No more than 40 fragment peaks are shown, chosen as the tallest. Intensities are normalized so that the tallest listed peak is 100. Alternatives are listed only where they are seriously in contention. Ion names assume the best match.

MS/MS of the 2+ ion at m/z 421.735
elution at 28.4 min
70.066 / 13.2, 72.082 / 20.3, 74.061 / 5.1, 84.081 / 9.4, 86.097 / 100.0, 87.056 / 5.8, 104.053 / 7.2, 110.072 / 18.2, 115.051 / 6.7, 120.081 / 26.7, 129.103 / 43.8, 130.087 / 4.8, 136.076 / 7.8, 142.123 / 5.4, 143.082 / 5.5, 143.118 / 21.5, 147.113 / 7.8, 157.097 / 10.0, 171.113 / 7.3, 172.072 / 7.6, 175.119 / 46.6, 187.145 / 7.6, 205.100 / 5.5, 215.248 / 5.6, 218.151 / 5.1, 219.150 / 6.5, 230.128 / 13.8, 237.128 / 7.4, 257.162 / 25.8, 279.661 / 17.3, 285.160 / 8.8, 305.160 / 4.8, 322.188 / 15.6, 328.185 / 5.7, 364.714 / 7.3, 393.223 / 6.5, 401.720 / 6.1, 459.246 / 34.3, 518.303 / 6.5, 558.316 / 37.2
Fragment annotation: y1 at 175.12; y2 at 322.19; y3 at 459.25; y4 at 558.32; y4++ at 279.66; y6++ at 364.71; y7++ at 393.22; b2 at 115.05; b3 at 172.07; y2-NH3 at 305.16; a2 at 87.06; GI-CO internal at 143.12; GI internal at 171.11; imm V at 72.08; imm L/I at 86.10; imm H at 110.07; imm F at 120.08
Proposed sequence: GGGIVHFR - almost certain
Calculated monoisotopic mass: 841.4559 Da | Bonds covered: 7 of 7 | Organism: Ectocarpus siliculosus | Stretches of unproven order: none

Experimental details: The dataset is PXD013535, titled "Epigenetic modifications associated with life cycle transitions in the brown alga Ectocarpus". Sample from Ectocarpus siliculosus. Conditions of this sample: strain: Ec32; material: histones from isolated nuclei; extract: acid-extracted histones, SDS-PAGE gel band, protease digest. The peptides come from proteins digested with trypsin. The spectra come from Q Exactive HF-X, and fragmentation was by HCD.